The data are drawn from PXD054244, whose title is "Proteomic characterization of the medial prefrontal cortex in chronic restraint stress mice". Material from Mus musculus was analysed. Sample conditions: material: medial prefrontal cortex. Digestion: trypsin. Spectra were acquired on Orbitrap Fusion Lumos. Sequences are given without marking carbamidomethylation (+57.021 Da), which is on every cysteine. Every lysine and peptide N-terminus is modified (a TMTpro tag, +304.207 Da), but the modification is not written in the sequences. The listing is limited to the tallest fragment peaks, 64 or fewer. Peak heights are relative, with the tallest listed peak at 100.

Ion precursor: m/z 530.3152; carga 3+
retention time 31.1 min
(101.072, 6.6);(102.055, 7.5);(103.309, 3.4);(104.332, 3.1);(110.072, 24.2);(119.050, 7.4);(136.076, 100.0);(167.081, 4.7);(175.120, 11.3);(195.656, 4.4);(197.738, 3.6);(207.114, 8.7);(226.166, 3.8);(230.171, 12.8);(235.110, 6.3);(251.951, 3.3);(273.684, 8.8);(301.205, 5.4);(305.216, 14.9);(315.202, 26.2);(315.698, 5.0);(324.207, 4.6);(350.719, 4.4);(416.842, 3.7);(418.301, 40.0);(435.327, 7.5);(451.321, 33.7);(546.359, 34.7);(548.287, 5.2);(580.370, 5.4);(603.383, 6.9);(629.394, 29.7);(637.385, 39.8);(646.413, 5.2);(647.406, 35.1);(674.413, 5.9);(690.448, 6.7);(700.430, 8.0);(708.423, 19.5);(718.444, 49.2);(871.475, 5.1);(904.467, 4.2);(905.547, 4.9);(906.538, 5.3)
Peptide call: LQTAYAGEK
Confidence: 99%
Molecular formula: C59[13C]14H119N13[15N]4O21 | Theoretical neutral mass: 1587.9118 Da | Error: +7.6 ppm | Cleavages seen: 8 of 8 | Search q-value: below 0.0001 | Species: Mus musculus | Precursor neutral mass: 1587.924 Da
Explained peaks: 451.32 is y1; 226.17 is y1^2; 580.37 is y2; 637.39 is y3; 708.42 is y4; 418.30 is b1; 546.36 is b2; 647.41 is b3; 718.44 is b4; 629.39 is b3-H2O; 700.43 is b4-H2O; 690.45 is a4; 207.11 is int. AY-CO; 235.11 is int. AY; 101.07 is immonium Q; 102.06 is immonium E; 136.08 is immonium Y; 305.22 is tag ion